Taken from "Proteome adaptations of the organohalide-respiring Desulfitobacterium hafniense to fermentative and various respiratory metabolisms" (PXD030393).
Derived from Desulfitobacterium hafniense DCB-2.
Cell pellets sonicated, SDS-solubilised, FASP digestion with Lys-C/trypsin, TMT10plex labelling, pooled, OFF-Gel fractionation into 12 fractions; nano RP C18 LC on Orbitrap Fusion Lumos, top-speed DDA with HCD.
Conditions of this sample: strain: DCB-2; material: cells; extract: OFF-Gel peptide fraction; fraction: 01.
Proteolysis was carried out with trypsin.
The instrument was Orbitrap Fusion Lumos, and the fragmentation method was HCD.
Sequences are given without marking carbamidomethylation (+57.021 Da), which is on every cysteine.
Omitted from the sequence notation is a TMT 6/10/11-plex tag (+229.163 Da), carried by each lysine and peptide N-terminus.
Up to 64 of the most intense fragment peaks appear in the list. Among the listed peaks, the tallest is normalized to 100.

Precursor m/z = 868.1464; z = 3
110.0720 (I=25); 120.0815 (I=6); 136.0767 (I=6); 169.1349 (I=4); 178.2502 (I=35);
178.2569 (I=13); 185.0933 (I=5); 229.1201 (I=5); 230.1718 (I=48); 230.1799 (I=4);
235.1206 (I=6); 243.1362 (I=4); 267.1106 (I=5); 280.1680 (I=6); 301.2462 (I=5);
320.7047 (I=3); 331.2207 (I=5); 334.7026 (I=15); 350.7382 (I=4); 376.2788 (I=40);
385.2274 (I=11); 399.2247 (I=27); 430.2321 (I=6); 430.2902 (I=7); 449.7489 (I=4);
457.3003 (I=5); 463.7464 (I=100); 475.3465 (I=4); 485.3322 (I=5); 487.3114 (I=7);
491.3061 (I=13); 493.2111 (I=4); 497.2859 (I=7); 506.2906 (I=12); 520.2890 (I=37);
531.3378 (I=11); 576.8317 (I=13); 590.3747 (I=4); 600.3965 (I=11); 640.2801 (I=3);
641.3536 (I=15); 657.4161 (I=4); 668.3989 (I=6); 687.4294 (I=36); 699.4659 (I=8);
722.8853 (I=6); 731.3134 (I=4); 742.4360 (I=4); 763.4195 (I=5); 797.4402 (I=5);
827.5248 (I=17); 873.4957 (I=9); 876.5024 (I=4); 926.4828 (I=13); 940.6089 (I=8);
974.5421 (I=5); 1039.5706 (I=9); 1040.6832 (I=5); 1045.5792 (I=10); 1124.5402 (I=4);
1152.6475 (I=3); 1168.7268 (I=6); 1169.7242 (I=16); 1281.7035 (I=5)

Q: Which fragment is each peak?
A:
- 376.2788: y(1)
- 491.3061: y(2)
- 590.3747: y(3)
- 687.4294: y(4)
- 873.4957: y(6)
- 974.5421: y(7)
- 1045.5792: y(8)
- 430.2902: b(2)
- 531.3378: b(3)
- 668.3989: b(4)
- 334.7026: b(4)++
- 797.4402: b(5)
- 399.2247: b(5)++
- 926.4828: b(6)
- 463.7464: b(6)++
- 1039.5706: b(7)
- 520.2890: b(7)++
- 1152.6475: b(8)
- 576.8317: b(8)++
- 1281.7035: b(9)
- 641.3536: b(9)++
- 722.8853: b(10)++
- 243.1362: int. EI
- 267.1106: int. HE
- 110.0720: H immonium
- 136.0767: Y immonium
- 230.1718: cleaved tag

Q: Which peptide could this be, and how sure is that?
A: SLTHEEILEYIATGEPVDK (99%)

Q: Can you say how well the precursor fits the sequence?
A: With a calculated m/z of 868.1387, the error comes to +8.8 ppm.

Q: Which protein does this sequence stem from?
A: dTTP/UTP pyrophosphatase (DSY3181, Q24SM2), residues 142 to 160.

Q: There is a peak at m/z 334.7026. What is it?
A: That's b(4)++ at m/z 334.7026, in other words the first 4 residues (SLTH), charge 2+.